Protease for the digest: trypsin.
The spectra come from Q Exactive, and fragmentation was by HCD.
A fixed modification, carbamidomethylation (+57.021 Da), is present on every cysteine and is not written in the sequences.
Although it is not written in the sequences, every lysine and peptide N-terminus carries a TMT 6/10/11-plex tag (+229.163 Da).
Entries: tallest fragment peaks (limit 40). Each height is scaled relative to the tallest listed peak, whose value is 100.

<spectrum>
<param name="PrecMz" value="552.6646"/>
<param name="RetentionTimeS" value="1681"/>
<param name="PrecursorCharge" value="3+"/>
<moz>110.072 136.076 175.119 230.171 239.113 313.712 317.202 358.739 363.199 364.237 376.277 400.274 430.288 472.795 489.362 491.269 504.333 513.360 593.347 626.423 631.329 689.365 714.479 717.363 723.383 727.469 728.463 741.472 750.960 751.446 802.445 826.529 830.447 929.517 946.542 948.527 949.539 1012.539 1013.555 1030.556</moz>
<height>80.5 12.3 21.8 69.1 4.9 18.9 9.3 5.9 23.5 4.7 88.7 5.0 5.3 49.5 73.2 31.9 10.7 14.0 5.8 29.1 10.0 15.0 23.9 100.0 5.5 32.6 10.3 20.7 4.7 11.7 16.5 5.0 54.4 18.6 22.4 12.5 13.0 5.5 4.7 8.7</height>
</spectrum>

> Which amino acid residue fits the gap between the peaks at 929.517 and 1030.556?
The match is threonine (T): gap 101.039, residue mass 101.048.

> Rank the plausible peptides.
- SSSPELVTHLK, 0.99

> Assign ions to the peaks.
Imm-H 110.072 | whole tag 230.171 | internal TH 239.113 | y3++ 313.712 | b1+ 317.202 | y4++ 364.237 | y1+ 376.277 | y2+ 489.362 | b3+ 491.269 | y3+ 626.423 | a5+ 689.365 | b5+ 717.363 | y4+ 727.469 | y5+ 826.529 | b6+ 830.447 | b7+ 929.517 | b8+ 1030.556